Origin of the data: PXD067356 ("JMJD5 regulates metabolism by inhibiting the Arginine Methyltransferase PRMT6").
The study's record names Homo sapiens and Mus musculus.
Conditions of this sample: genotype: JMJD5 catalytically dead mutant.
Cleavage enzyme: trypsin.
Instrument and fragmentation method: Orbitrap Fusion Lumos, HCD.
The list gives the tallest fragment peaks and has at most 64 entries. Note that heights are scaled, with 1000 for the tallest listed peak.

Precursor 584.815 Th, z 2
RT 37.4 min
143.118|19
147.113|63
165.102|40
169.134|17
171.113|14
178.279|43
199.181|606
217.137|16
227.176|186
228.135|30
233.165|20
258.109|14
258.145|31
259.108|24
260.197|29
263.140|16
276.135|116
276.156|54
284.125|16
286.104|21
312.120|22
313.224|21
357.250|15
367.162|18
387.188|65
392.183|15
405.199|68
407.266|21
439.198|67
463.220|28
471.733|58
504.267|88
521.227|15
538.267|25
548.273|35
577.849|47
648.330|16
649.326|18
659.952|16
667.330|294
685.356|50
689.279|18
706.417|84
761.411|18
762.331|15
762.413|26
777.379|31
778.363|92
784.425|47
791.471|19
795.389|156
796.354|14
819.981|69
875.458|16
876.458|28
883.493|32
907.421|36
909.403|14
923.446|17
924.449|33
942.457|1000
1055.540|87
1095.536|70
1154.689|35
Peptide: LIFQYVEEK
Conf.: 0.99
Backbone bonds with an ion: 8 of 8
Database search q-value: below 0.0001
From protein: Outer kinetochore KNL1 complex subunit KNL1 (KNL1, Q8NG31)
Protein positions: 2201-2209
Taxon: Homo sapiens
Precursor neutral mass: 1167.615 Da
Annotation:
y1	147.113
y2	276.156
y3	405.199
y4	504.267
y5	667.330
y6	795.389
y7	942.457
y7(2+)	471.733
y8	1055.540
b2	227.176
y2-H2O	258.145
y3-H2O	387.188
y6-H2O	777.379
y6-NH3	778.363
y7-H2O	924.449
y7-NH3(2+)	463.220
b7-NH3	876.458
a2	199.181
int(YV)	263.140
int(FQ)	276.135
int(YVE)	392.183
int(FQY)	439.198
int(YVEE)	521.227
int(FQYV)	538.267